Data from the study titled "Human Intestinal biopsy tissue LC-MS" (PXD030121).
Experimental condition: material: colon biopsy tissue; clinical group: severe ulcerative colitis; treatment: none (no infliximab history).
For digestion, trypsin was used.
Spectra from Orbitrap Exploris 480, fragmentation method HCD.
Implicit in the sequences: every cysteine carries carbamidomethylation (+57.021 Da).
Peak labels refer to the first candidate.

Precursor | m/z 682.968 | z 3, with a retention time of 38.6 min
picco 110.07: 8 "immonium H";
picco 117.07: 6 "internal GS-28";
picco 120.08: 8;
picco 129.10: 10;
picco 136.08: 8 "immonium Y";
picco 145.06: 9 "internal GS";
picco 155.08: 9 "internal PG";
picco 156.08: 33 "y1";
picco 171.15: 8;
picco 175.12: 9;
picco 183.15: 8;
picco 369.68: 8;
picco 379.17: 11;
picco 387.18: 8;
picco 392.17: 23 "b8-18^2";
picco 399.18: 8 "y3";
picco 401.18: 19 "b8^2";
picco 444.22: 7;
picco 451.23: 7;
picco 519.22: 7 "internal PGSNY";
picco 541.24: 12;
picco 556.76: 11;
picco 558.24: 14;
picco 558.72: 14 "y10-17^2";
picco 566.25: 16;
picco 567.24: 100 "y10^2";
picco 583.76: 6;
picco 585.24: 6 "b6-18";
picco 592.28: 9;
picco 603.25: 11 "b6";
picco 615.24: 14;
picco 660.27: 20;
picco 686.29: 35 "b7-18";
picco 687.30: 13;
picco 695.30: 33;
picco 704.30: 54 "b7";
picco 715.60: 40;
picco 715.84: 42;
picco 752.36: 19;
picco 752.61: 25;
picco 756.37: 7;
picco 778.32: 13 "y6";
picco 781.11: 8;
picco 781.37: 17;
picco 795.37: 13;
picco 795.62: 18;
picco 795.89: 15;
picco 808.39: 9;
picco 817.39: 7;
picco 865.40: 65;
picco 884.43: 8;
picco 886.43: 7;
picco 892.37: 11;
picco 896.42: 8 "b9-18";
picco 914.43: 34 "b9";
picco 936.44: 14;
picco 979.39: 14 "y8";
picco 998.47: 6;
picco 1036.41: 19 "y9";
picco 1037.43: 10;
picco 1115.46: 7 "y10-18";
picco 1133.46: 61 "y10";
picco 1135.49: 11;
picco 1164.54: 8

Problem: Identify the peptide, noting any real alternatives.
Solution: AGHSSYTPLPGSNYSEGWH (99%)

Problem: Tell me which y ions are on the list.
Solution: y1, y3, y6, y8, y9 and y10.

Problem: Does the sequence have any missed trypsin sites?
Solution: None.